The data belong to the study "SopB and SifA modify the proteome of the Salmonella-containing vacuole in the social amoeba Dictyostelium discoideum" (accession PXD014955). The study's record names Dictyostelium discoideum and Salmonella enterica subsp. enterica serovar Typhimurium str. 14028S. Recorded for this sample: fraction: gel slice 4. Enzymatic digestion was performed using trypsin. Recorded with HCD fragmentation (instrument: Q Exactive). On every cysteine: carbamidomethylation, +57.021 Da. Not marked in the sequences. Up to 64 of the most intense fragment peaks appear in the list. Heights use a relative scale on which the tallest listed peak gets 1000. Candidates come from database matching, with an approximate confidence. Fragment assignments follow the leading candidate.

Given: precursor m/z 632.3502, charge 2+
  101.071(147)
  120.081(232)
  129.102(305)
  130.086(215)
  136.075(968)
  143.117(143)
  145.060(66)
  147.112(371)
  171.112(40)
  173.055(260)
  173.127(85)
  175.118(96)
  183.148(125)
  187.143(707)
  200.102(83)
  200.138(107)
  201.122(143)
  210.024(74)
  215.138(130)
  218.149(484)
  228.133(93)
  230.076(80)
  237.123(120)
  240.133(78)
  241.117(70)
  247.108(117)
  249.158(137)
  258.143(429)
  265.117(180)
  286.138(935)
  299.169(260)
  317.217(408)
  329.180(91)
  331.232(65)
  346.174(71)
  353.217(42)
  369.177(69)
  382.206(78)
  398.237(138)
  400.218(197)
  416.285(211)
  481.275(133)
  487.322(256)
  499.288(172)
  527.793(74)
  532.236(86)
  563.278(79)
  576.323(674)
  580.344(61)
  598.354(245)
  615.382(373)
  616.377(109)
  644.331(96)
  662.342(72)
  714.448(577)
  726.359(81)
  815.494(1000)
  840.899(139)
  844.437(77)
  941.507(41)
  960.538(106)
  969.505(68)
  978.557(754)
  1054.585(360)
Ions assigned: 147.112 is y1+; 218.149 is y2+; 317.217 is y3+; 416.285 is y4+; 487.322 is y5+; 615.382 is y6+; 714.448 is y7+; 815.494 is y8+; 978.557 is y9+; 173.055 is b2+; 286.138 is b3+; 129.102 is y1-H2O+; 130.086 is y1-NH3+; 200.138 is y2-H2O+; 201.122 is y2-NH3+; 598.354 is y6-NH3+; 960.538 is y9-H2O+; 532.236 is b5-H2O+; 145.060 is a2+; 258.143 is a3+; 143.117 is GL-CO internal; 171.112 is GL internal; 200.102 is QA internal; 228.133 is VQ internal; 237.123 is YT-CO internal; 247.108 is YT-H2O internal; 265.117 is YT internal; 299.169 is VQA internal; 329.180 is TVQ internal; 398.237 is VQAV internal; 400.218 is TVQA internal; 101.071 is imm Q; 136.075 is imm Y
Proposed sequence: DGLYTVQAVVAK
ID confidence: 0.99
Error: -1.0 ppm
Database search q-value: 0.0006
Stretches of unproven order: D1-G2